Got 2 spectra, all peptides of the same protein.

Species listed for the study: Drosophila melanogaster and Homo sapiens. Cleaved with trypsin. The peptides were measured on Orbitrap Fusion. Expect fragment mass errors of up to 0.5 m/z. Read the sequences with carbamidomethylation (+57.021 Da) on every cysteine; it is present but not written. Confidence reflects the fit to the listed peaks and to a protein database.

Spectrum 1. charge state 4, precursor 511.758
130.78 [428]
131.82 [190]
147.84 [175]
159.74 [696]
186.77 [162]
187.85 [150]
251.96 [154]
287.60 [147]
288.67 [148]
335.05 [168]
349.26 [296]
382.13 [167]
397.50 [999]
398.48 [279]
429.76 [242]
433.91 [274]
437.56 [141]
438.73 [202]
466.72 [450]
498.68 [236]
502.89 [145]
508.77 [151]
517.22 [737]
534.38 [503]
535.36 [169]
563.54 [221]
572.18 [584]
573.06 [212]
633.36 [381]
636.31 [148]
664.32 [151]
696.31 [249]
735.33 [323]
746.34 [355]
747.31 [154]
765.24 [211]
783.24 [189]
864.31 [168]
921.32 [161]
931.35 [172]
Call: CVHIWSTQTGQLVHSYK, 99%
Assignments:
y(4)	534.38
y(5)	633.36
y(6)	746.34
y(8)	931.35
y(8) 2+	466.72
y(9) 2+	517.22
b(2) 2+	130.78
b(5)	696.31
b(6)	783.24
y(4) isotope	535.36
y(6) isotope	747.31

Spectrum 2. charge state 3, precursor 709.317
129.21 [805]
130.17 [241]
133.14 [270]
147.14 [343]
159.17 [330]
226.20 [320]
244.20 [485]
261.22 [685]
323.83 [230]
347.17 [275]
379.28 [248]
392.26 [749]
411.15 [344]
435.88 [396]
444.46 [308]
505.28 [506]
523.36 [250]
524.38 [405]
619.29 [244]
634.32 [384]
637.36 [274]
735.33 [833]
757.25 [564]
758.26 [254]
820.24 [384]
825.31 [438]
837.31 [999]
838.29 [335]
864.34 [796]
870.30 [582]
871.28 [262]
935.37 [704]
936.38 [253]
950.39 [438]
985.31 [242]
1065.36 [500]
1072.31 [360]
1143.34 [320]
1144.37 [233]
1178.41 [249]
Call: WCPQGQLLASCSDDM[+15.9949]TLK, 99%
Assignments:
y(1)	147.14
y(7)	825.31
y(8)	985.31
y(9)	1072.31
y(10)	1143.34
b(2)	347.17
b(6)	757.25
b(6) 2+	379.28
b(7)	870.30
imm. W	159.17
b(6) isotope	758.26
b(7) isotope	871.28
y(10) isotope	1144.37

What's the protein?
F-box-like/WD repeat-containing protein ebi (ebi, Q95RJ9, Drosophila melanogaster).

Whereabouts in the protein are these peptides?
WCPQGQLLASCSDDMTLK (542-559), CVHIWSTQTGQLVHSYK (650-666).

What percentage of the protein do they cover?
Coverage 5% (35/700 residues).